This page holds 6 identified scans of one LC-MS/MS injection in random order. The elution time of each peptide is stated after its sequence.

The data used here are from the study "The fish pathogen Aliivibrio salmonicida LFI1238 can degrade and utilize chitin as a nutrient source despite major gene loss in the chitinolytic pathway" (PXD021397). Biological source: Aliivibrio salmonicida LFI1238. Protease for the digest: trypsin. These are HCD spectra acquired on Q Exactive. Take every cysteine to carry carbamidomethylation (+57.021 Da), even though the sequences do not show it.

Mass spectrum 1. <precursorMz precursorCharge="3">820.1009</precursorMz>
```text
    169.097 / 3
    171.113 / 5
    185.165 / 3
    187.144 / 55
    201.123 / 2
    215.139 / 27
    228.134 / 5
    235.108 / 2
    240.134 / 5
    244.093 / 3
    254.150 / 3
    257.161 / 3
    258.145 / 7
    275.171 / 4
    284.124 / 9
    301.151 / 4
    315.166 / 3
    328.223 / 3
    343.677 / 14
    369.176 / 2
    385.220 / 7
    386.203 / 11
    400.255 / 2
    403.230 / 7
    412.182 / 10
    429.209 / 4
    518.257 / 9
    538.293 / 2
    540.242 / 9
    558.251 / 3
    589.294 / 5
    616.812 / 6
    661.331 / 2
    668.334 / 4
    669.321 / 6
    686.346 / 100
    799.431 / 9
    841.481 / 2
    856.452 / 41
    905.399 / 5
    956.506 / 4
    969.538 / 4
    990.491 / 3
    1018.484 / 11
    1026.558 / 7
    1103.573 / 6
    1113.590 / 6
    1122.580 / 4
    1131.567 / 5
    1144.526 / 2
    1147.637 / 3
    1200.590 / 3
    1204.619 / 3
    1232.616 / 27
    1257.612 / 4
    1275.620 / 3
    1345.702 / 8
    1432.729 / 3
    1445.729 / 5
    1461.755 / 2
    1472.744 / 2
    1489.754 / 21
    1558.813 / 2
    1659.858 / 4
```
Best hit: TIIDELRDFELSGIGLPADQQK (very strong, 99%)
Interpreted peaks:
```text
    169.097 / 3 "internal PA"
    171.113 / 5 "internal GI"
    185.165 / 3 "unassigned"
    187.144 / 55 "a2"
    201.123 / 2 "internal LS"
    215.139 / 27 "b2"
    228.134 / 5 "internal GIG"
    235.108 / 2 "unassigned"
    240.134 / 5 "unassigned"
    244.093 / 3 "internal DQ"
    254.150 / 3 "unassigned"
    257.161 / 3 "y2-H2O"
    258.145 / 7 "y2-NH3"
    275.171 / 4 "y2"
    284.124 / 9 "internal PAD"
    301.151 / 4 "unassigned"
    315.166 / 3 "internal SGIG"
    328.223 / 3 "b3"
    343.677 / 14 "y6(2+)"
    369.176 / 2 "unassigned"
    385.220 / 7 "y3-H2O"
    386.203 / 11 "y3-NH3"
    400.255 / 2 "unassigned"
    403.230 / 7 "y3"
    412.182 / 10 "internal PADQ"
    429.209 / 4 "unassigned"
    518.257 / 9 "y4"
    538.293 / 2 "unassigned"
    540.242 / 9 "internal PADQQ"
    558.251 / 3 "unassigned"
    589.294 / 5 "y5"
    616.812 / 6 "b10(2+)"
    661.331 / 2 "unassigned"
    668.334 / 4 "y6-H2O"
    669.321 / 6 "y6-NH3"
    686.346 / 100 "y6"
    799.431 / 9 "y7"
    841.481 / 2 "b7"
    856.452 / 41 "y8"
    905.399 / 5 "unassigned"
    956.506 / 4 "b8"
    969.538 / 4 "y9"
    990.491 / 3 "unassigned"
    1018.484 / 11 "unassigned"
    1026.558 / 7 "y10"
    1103.573 / 6 "b9"
    1113.590 / 6 "y11"
    1122.580 / 4 "y20(2+)"
    1131.567 / 5 "unassigned"
    1144.526 / 2 "unassigned"
    1147.637 / 3 "unassigned"
    1200.590 / 3 "unassigned"
    1204.619 / 3 "a10"
    1232.616 / 27 "b10"
    1257.612 / 4 "unassigned"
    1275.620 / 3 "unassigned"
    1345.702 / 8 "b11"
    1432.729 / 3 "b12"
    1445.729 / 5 "unassigned"
    1461.755 / 2 "a13"
    1472.744 / 2 "unassigned"
    1489.754 / 21 "b13"
    1558.813 / 2 "unassigned"
    1659.858 / 4 "b15"
```
Retention time: 61.0 min

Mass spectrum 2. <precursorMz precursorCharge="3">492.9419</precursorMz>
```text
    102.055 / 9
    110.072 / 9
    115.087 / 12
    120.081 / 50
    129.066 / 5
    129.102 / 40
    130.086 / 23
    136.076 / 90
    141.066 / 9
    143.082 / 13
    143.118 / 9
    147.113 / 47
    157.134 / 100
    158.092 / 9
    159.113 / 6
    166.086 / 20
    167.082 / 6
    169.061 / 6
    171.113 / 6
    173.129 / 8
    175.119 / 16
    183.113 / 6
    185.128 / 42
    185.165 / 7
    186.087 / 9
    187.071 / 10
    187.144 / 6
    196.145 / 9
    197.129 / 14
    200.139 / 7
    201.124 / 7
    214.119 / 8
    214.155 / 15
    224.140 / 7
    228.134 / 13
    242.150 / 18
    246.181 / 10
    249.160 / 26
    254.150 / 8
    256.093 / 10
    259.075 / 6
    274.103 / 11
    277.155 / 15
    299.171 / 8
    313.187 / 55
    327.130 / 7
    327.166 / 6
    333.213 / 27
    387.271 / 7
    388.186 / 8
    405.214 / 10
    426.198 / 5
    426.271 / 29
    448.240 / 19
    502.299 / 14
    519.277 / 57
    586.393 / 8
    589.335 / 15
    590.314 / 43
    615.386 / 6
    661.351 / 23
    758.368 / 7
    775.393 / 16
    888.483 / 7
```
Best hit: AIQLYLNAAADSVK (very strong, 99%)
Interpreted peaks:
```text
    102.055 / 9 "unassigned"
    110.072 / 9 "unassigned"
    115.087 / 12 "internal AA-CO"
    120.081 / 50 "unassigned"
    129.066 / 5 "unassigned"
    129.102 / 40 "y1-H2O"
    130.086 / 23 "y1-NH3"
    136.076 / 90 "Y immonium"
    141.066 / 9 "unassigned"
    143.082 / 13 "internal AA"
    143.118 / 9 "unassigned"
    147.113 / 47 "y1"
    157.134 / 100 "a2"
    158.092 / 9 "internal NA-CO"
    159.113 / 6 "unassigned"
    166.086 / 20 "unassigned"
    167.082 / 6 "unassigned"
    169.061 / 6 "unassigned"
    171.113 / 6 "unassigned"
    173.129 / 8 "unassigned"
    175.119 / 16 "unassigned"
    183.113 / 6 "unassigned"
    185.128 / 42 "b2"
    185.165 / 7 "unassigned"
    186.087 / 9 "internal NA"
    187.071 / 10 "internal AD"
    187.144 / 6 "unassigned"
    196.145 / 9 "unassigned"
    197.129 / 14 "unassigned"
    200.139 / 7 "internal LN-CO"
    201.124 / 7 "unassigned"
    214.119 / 8 "internal AAA"
    214.155 / 15 "internal IQ-CO"
    224.140 / 7 "unassigned"
    228.134 / 13 "internal LN"
    242.150 / 18 "internal IQ"
    246.181 / 10 "y2"
    249.160 / 26 "internal LY-CO"
    254.150 / 8 "unassigned"
    256.093 / 10 "internal ADS-H2O"
    259.075 / 6 "unassigned"
    274.103 / 11 "internal ADS"
    277.155 / 15 "internal LY"
    299.171 / 8 "internal LNA"
    313.187 / 55 "b3"
    327.130 / 7 "unassigned"
    327.166 / 6 "unassigned"
    333.213 / 27 "y3"
    387.271 / 7 "unassigned"
    388.186 / 8 "unassigned"
    405.214 / 10 "internal QLY"
    426.198 / 5 "unassigned"
    426.271 / 29 "b4"
    448.240 / 19 "y4"
    502.299 / 14 "unassigned"
    519.277 / 57 "y5"
    586.393 / 8 "unassigned"
    589.335 / 15 "b5"
    590.314 / 43 "y6"
    615.386 / 6 "unassigned"
    661.351 / 23 "y7"
    758.368 / 7 "y8-NH3"
    775.393 / 16 "y8"
    888.483 / 7 "y9"
```
Retention time: 37.3 min

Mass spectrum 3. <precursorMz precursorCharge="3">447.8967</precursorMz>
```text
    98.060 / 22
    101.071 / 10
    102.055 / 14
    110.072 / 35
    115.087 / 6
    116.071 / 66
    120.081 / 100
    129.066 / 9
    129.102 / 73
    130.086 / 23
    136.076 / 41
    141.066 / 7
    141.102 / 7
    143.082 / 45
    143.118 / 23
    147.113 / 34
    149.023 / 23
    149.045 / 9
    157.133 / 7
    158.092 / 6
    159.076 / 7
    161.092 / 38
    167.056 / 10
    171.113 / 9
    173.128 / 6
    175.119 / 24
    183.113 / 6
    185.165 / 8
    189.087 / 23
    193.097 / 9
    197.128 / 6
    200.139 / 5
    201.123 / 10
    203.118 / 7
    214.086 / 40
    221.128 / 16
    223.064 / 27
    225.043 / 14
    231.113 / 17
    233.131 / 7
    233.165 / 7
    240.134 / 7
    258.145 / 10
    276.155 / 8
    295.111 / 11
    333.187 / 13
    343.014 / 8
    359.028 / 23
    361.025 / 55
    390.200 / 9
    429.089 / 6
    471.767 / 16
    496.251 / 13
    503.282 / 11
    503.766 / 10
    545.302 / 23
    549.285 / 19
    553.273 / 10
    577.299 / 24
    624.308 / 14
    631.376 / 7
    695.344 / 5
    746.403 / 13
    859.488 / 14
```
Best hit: STFM[+15.9949]LDKLNEK (very strong, 99%)
Interpreted peaks:
```text
    98.060 / 22 "unassigned"
    101.071 / 10 "unassigned"
    102.055 / 14 "E immonium"
    110.072 / 35 "unassigned"
    115.087 / 6 "unassigned"
    116.071 / 66 "unassigned"
    120.081 / 100 "F immonium"
    129.066 / 9 "unassigned"
    129.102 / 73 "y1-H2O"
    130.086 / 23 "y1-NH3"
    136.076 / 41 "unassigned"
    141.066 / 7 "unassigned"
    141.102 / 7 "unassigned"
    143.082 / 45 "unassigned"
    143.118 / 23 "unassigned"
    147.113 / 34 "y1"
    149.023 / 23 "unassigned"
    149.045 / 9 "unassigned"
    157.133 / 7 "unassigned"
    158.092 / 6 "unassigned"
    159.076 / 7 "unassigned"
    161.092 / 38 "a2"
    167.056 / 10 "unassigned"
    171.113 / 9 "unassigned"
    173.128 / 6 "unassigned"
    175.119 / 24 "unassigned"
    183.113 / 6 "unassigned"
    185.165 / 8 "unassigned"
    189.087 / 23 "b2"
    193.097 / 9 "unassigned"
    197.128 / 6 "unassigned"
    200.139 / 5 "unassigned"
    201.123 / 10 "unassigned"
    203.118 / 7 "unassigned"
    214.086 / 40 "unassigned"
    221.128 / 16 "unassigned"
    223.064 / 27 "unassigned"
    225.043 / 14 "unassigned"
    231.113 / 17 "unassigned"
    233.131 / 7 "unassigned"
    233.165 / 7 "unassigned"
    240.134 / 7 "unassigned"
    258.145 / 10 "y2-H2O"
    276.155 / 8 "y2"
    295.111 / 11 "unassigned"
    333.187 / 13 "unassigned"
    343.014 / 8 "unassigned"
    359.028 / 23 "unassigned"
    361.025 / 55 "unassigned"
    390.200 / 9 "y3"
    429.089 / 6 "unassigned"
    471.767 / 16 "y8-CH4SO(2+)"
    496.251 / 13 "unassigned"
    503.282 / 11 "y4"
    503.766 / 10 "y8(2+)"
    545.302 / 23 "y9-CH4SO(2+)"
    549.285 / 19 "unassigned"
    553.273 / 10 "unassigned"
    577.299 / 24 "y9(2+)"
    624.308 / 14 "unassigned"
    631.376 / 7 "y5"
    695.344 / 5 "unassigned"
    746.403 / 13 "y6"
    859.488 / 14 "y7"
```
Retention time: 20.4 min

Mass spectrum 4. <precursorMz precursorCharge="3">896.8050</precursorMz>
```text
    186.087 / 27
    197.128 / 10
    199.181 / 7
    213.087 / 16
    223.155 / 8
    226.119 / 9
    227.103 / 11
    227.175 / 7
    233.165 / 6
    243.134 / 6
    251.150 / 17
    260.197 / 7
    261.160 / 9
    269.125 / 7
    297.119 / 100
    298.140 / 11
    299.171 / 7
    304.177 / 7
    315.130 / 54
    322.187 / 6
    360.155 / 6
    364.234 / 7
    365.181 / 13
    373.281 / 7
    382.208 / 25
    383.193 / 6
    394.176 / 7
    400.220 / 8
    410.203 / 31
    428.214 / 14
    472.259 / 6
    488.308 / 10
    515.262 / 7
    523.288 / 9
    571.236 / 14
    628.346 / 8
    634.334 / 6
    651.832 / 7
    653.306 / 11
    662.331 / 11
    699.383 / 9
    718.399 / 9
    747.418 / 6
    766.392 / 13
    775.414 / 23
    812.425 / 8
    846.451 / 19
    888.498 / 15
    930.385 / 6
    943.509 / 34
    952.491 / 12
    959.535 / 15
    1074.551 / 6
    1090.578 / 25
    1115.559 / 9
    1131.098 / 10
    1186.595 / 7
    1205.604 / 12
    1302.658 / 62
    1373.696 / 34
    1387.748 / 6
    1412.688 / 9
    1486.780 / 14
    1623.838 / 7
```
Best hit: EGQILFTYLHLAPDFPQTEDLIK (very strong, 99%)
Interpreted peaks:
```text
    186.087 / 27 "internal GQ"
    197.128 / 10 "unassigned"
    199.181 / 7 "internal IL-CO"
    213.087 / 16 "internal PD"
    223.155 / 8 "internal LH-CO"
    226.119 / 9 "internal PQ"
    227.103 / 11 "unassigned"
    227.175 / 7 "internal IL"
    233.165 / 6 "internal LF-CO"
    243.134 / 6 "unassigned"
    251.150 / 17 "internal LH"
    260.197 / 7 "y2"
    261.160 / 9 "internal LF"
    269.125 / 7 "unassigned"
    297.119 / 100 "b3-H2O"
    298.140 / 11 "unassigned"
    299.171 / 7 "internal GQI"
    304.177 / 7 "unassigned"
    315.130 / 54 "b3"
    322.187 / 6 "internal HLA"
    360.155 / 6 "internal PDF"
    364.234 / 7 "internal LHL"
    365.181 / 13 "unassigned"
    373.281 / 7 "y3"
    382.208 / 25 "unassigned"
    383.193 / 6 "unassigned"
    394.176 / 7 "unassigned"
    400.220 / 8 "a4"
    410.203 / 31 "b4-H2O"
    428.214 / 14 "b4"
    472.259 / 6 "y8(2+)"
    488.308 / 10 "y4"
    515.262 / 7 "internal TYLH"
    523.288 / 9 "b5-H2O"
    571.236 / 14 "internal PQTED"
    628.346 / 8 "unassigned"
    634.334 / 6 "unassigned"
    651.832 / 7 "y11(2+)"
    653.306 / 11 "unassigned"
    662.331 / 11 "unassigned"
    699.383 / 9 "unassigned"
    718.399 / 9 "y6"
    747.418 / 6 "unassigned"
    766.392 / 13 "unassigned"
    775.414 / 23 "unassigned"
    812.425 / 8 "y14(2+)"
    846.451 / 19 "y7"
    888.498 / 15 "unassigned"
    930.385 / 6 "unassigned"
    943.509 / 34 "y8"
    952.491 / 12 "unassigned"
    959.535 / 15 "unassigned"
    1074.551 / 6 "y18(2+)"
    1090.578 / 25 "y9"
    1115.559 / 9 "unassigned"
    1131.098 / 10 "y19(2+)"
    1186.595 / 7 "unassigned"
    1205.604 / 12 "y10"
    1302.658 / 62 "y11"
    1373.696 / 34 "y12"
    1387.748 / 6 "unassigned"
    1412.688 / 9 "unassigned"
    1486.780 / 14 "y13"
    1623.838 / 7 "y14"
```
Retention time: 59.2 min

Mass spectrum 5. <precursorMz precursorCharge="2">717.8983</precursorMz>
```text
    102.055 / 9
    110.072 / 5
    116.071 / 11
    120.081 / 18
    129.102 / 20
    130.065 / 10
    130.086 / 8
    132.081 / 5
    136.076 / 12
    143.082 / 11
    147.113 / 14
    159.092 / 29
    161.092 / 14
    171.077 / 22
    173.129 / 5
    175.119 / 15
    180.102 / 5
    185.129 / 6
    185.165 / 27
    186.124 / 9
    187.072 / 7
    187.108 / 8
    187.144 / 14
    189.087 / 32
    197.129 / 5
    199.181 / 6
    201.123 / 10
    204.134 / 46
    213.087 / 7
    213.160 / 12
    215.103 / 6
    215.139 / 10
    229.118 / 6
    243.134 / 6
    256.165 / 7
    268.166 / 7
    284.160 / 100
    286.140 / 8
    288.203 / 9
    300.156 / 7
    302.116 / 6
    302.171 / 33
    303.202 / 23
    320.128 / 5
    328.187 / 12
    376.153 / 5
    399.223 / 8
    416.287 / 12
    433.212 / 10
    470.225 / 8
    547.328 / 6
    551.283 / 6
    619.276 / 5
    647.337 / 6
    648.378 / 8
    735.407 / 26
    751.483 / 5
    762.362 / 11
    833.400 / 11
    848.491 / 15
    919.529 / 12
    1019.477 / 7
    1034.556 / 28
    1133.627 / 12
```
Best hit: STIVDALSTMLVGK (very strong, 99%)
Interpreted peaks:
```text
    102.055 / 9 "unassigned"
    110.072 / 5 "unassigned"
    116.071 / 11 "unassigned"
    120.081 / 18 "unassigned"
    129.102 / 20 "y1-H2O"
    130.065 / 10 "unassigned"
    130.086 / 8 "y1-NH3"
    132.081 / 5 "unassigned"
    136.076 / 12 "unassigned"
    143.082 / 11 "unassigned"
    147.113 / 14 "y1"
    159.092 / 29 "unassigned"
    161.092 / 14 "a2"
    171.077 / 22 "b2-H2O"
    173.129 / 5 "internal LS-CO"
    175.119 / 15 "unassigned"
    180.102 / 5 "unassigned"
    185.129 / 6 "internal AL"
    185.165 / 27 "internal IV-CO"
    186.124 / 9 "y2-H2O"
    187.072 / 7 "internal DA"
    187.108 / 8 "y2-NH3"
    187.144 / 14 "internal TI-CO"
    189.087 / 32 "b2"
    197.129 / 5 "internal TI-H2O"
    199.181 / 6 "unassigned"
    201.123 / 10 "internal LS"
    204.134 / 46 "y2"
    213.087 / 7 "unassigned"
    213.160 / 12 "internal IV"
    215.103 / 6 "internal VD"
    215.139 / 10 "internal TI"
    229.118 / 6 "unassigned"
    243.134 / 6 "unassigned"
    256.165 / 7 "unassigned"
    268.166 / 7 "unassigned"
    284.160 / 100 "b3-H2O"
    286.140 / 8 "internal VDA"
    288.203 / 9 "unassigned"
    300.156 / 7 "internal DAL"
    302.116 / 6 "internal STM-H2O"
    302.171 / 33 "b3"
    303.202 / 23 "y3"
    320.128 / 5 "internal STM"
    328.187 / 12 "internal IVD"
    376.153 / 5 "unassigned"
    399.223 / 8 "internal IVDA"
    416.287 / 12 "y4"
    433.212 / 10 "internal LSTM"
    470.225 / 8 "unassigned"
    547.328 / 6 "y5"
    551.283 / 6 "unassigned"
    619.276 / 5 "unassigned"
    647.337 / 6 "unassigned"
    648.378 / 8 "y6"
    735.407 / 26 "y7"
    751.483 / 5 "unassigned"
    762.362 / 11 "unassigned"
    833.400 / 11 "unassigned"
    848.491 / 15 "y8"
    919.529 / 12 "y9"
    1019.477 / 7 "unassigned"
    1034.556 / 28 "y10"
    1133.627 / 12 "y11"
```
Retention time: 61.4 min

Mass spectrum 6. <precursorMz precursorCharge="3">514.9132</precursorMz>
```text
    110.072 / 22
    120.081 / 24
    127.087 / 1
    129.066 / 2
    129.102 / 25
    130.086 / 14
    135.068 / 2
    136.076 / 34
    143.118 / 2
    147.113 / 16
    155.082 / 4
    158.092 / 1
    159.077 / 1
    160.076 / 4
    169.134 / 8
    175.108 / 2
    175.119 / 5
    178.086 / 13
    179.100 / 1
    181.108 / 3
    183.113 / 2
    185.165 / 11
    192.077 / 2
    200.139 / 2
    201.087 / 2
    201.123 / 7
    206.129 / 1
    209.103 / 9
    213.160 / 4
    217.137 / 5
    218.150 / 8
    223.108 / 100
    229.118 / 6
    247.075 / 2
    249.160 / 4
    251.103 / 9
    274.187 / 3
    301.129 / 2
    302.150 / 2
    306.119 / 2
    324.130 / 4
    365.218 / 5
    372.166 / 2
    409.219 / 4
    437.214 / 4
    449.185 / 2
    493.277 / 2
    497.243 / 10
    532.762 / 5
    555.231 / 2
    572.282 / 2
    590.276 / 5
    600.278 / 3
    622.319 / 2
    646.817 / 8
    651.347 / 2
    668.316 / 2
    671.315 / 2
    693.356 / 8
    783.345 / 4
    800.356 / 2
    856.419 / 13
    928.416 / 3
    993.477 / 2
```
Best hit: SYLDAHYAEQFAK (very strong, 99%)
Interpreted peaks:
```text
    110.072 / 22 "H immonium"
    120.081 / 24 "F immonium"
    127.087 / 1 "unassigned"
    129.066 / 2 "unassigned"
    129.102 / 25 "y1-H2O"
    130.086 / 14 "y1-NH3"
    135.068 / 2 "unassigned"
    136.076 / 34 "Y immonium"
    143.118 / 2 "unassigned"
    147.113 / 16 "y1"
    155.082 / 4 "unassigned"
    158.092 / 1 "unassigned"
    159.077 / 1 "unassigned"
    160.076 / 4 "unassigned"
    169.134 / 8 "unassigned"
    175.108 / 2 "unassigned"
    175.119 / 5 "unassigned"
    178.086 / 13 "unassigned"
    179.100 / 1 "unassigned"
    181.108 / 3 "internal AH-CO"
    183.113 / 2 "y3(2+)"
    185.165 / 11 "unassigned"
    192.077 / 2 "unassigned"
    200.139 / 2 "y2-H2O"
    201.087 / 2 "internal AE"
    201.123 / 7 "y2-NH3"
    206.129 / 1 "unassigned"
    209.103 / 9 "internal AH"
    213.160 / 4 "unassigned"
    217.137 / 5 "unassigned"
    218.150 / 8 "y2"
    223.108 / 100 "a2"
    229.118 / 6 "internal LD"
    247.075 / 2 "unassigned"
    249.160 / 4 "unassigned"
    251.103 / 9 "b2"
    274.187 / 3 "unassigned"
    301.129 / 2 "internal HY"
    302.150 / 2 "unassigned"
    306.119 / 2 "unassigned"
    324.130 / 4 "internal DAH"
    365.218 / 5 "y3"
    372.166 / 2 "internal AHY"
    409.219 / 4 "unassigned"
    437.214 / 4 "internal LDAH"
    449.185 / 2 "unassigned"
    493.277 / 2 "y4"
    497.243 / 10 "y8(2+)"
    532.762 / 5 "y9(2+)"
    555.231 / 2 "unassigned"
    572.282 / 2 "unassigned"
    590.276 / 5 "y10(2+)"
    600.278 / 3 "unassigned"
    622.319 / 2 "y5"
    646.817 / 8 "y11(2+)"
    651.347 / 2 "unassigned"
    668.316 / 2 "unassigned"
    671.315 / 2 "unassigned"
    693.356 / 8 "y6"
    783.345 / 4 "unassigned"
    800.356 / 2 "unassigned"
    856.419 / 13 "y7"
    928.416 / 3 "unassigned"
    993.477 / 2 "y8"
```
Retention time: 27.8 min